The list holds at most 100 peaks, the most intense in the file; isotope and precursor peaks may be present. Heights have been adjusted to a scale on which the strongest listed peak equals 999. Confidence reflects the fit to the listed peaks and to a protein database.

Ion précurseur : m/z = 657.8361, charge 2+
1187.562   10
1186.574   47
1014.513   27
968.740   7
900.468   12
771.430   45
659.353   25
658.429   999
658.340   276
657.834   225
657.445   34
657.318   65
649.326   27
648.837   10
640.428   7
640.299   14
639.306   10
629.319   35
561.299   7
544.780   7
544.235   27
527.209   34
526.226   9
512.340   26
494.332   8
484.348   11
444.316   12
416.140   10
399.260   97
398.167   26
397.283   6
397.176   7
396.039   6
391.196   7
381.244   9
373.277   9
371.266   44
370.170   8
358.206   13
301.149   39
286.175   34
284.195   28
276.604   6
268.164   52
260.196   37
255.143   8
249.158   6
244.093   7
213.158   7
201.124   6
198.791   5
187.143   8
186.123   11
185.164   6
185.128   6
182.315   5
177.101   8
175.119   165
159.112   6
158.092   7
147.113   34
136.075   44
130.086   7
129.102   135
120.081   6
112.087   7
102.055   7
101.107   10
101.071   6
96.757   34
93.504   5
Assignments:
175.12  y1 +R
391.20  y3 +TD
561.30  y5 +GL
771.43  y7 +IP
900.47  y8 +E
1014.51  y9 +N
1186.57  y11 +GD
186.12  b2 +KG
301.15  b3 +D
544.24  b5 +NE
158.09  y1-NH3
397.18  b4-H2O
398.17  b4-NH3
526.23  b5-H2O
527.21  b5-NH3
639.31  b6-H2O
640.30  b6-NH3
101.11  a1
648.84  precursor-H2O++
649.33  precursor-NH3++
657.83  precursor++
268.16  int IPG
416.14  int GDNE
102.06  imm E
112.09  imm R-NH3
658.34  precursor++ isotope
Likeliest peptide: KGDNEIPGLTDR
ID confidence: 99%
Molecular formula: C54H91N17O21; Calculated monoisotopic mass: 1313.6575 Da; Mass error: +0.1 ppm; Share of listed intensity explained: 37%; Backbone bonds with an ion: 8 of 11; Protein match: 40S ribosomal protein S6 (TRIADDRAFT_63768, B3RSK1); Protein positions: 154-165; Neutral mass: 1313.658 Da

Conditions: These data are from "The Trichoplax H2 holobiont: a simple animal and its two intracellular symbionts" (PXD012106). The sample originates from Trichoplax sp. H2. Sample conditions: material: whole animals. The digest was prepared with trypsin. MS/MS on Q Exactive, fragmentation by HCD.